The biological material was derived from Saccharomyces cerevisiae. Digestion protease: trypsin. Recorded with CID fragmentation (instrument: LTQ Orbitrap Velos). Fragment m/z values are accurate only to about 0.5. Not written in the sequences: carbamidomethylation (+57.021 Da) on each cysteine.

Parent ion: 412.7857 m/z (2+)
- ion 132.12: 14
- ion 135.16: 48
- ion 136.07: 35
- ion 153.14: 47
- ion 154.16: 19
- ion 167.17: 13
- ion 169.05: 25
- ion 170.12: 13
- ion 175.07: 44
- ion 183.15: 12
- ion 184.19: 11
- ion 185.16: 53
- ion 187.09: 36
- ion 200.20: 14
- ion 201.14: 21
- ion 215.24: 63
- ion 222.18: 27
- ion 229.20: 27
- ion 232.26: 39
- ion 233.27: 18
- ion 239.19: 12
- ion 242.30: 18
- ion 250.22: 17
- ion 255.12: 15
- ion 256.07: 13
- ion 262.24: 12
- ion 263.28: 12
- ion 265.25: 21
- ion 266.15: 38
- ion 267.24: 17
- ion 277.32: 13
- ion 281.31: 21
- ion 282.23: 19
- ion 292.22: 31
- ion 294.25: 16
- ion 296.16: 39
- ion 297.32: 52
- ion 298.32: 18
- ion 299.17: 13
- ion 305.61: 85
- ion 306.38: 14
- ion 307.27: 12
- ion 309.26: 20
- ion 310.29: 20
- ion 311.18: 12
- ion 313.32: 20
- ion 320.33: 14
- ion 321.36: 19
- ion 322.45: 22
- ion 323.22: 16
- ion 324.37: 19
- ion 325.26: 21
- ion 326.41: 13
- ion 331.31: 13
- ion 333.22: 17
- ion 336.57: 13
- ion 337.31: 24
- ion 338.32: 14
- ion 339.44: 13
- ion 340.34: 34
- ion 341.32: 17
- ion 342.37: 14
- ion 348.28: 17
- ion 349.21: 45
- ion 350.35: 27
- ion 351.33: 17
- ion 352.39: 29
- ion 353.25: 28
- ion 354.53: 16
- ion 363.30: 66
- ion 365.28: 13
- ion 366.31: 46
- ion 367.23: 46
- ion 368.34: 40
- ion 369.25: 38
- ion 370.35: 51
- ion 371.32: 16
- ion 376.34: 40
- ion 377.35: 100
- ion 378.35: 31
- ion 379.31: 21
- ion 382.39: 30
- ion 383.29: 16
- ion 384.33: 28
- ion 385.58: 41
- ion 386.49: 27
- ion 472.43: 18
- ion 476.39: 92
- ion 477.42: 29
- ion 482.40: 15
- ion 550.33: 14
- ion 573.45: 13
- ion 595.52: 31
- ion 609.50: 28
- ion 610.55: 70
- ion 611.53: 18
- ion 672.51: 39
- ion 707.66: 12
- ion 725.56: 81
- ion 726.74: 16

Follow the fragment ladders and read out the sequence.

A neutral mass of 823.557 Da follows from the precursor at m/z 412.7857 with charge 2+.

Series: y; read from: C-terminus; start: water plus a proton (19.018):
y(n) 153.14: +134.12 = a gap, left open
y(n) 266.15: +113.01 = L/I
y(n) 379.31: +113.16 = L/I
y(n) 476.39: +97.08 = P
y(n) 610.55: +134.16 = a gap, left open
y(n) 725.56: +115.01 = D
Delta mass, final y ion to intact peptide (MH+): 99.00 = V

b ions in order from the N-terminus, measured from a proton (1.007):
b2 215.24: +214.23 = a gap consistent with D + V, or L/I + T
b(n) 349.21: +133.97 = a gap, left open
b(n) 672.51: +323.30 = a gap consistent with C(+57.02) + Y, or H + W
Beyond the last b ion, up to the whole peptide (MH+, less water): 134.04 = a gap, left open

These singly charged ions give only part of the sequence: VD[gap 133.97]PLL[gap 134.12]. I and L are not distinguished.

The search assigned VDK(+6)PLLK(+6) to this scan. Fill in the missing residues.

- K(+6): calculated 134.115, observed 133.97
- K(+6): calculated 134.115, observed 134.12
Peptide mass: 823.557 Da (calculated).

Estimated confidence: 0.99
Ion assignments: 476.39 is y4; 725.56 is y6; 610.55 is y5; 363.30 is y6++; 215.24 is b2; 135.16 is y1-H2O; 153.14 is y1; 349.21 is b3; 672.51 is b6; 266.15 is y2; 187.09 is a2; 477.42 is y4 M+1; 379.31 is y3; 321.36 is a3; 611.53 is y5 M+1; 726.74 is y6 M+1; 331.31 is b3-H2O